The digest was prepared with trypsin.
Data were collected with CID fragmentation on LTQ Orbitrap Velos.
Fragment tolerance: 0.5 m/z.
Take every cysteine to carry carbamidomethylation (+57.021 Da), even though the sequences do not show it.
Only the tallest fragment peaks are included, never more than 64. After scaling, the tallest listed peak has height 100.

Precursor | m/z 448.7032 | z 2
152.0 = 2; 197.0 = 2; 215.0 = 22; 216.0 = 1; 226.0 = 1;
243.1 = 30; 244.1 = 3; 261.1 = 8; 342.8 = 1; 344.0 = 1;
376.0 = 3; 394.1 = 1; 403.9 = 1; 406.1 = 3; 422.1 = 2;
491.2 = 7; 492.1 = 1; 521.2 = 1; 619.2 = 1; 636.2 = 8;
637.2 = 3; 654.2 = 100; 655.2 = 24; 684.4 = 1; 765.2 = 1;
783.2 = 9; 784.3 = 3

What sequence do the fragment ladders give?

Neutral mass 895.392 Da (precursor m/z 448.7032, 2+).

The y series goes from the C-terminus, and its starting value is water plus a proton (19.018):
y2 261.1: +242.1 = a gap that may be E + L/I, or K/Q + N (this step gives no order)
y3 376.0: +114.9 = D
y4 491.2: +115.2 = D
y5 654.2: +163.0 = Y
y6 783.2: +129.0 = E
From the last y ion to the intact peptide (MH+): 113.2 = L/I

b ions: N-terminus first, starting mass one proton (1.007):
b2 243.1: +242.1 = a gap that may be E + L/I, or K/Q + N (this step gives no order)
b3 406.1: +163.0 = Y
b4 521.2: +115.1 = D
Beyond the last b ion, up to the whole peptide (MH+, less water): 357.2 = a gap, not read here

That gives LEYDD(242.1 Da); these steps do not settle the rest. I and L are not distinguished.

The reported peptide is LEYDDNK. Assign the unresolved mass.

242.1: NK, 242.138 by calculation
The whole peptide comes to 895.392 Da, against 895.392 measured.

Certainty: 0.99
Peak assignments: a2 = 215.0 | b2 = 243.1 | y2 = 261.1 | y3 = 376.0 | b3 = 406.1 | y4 = 491.2 | y4 iso1 = 492.1 | b4 = 521.2 | y5 = 654.2 | y5 iso1 = 655.2 | y6 = 783.2 | y6 iso1 = 784.3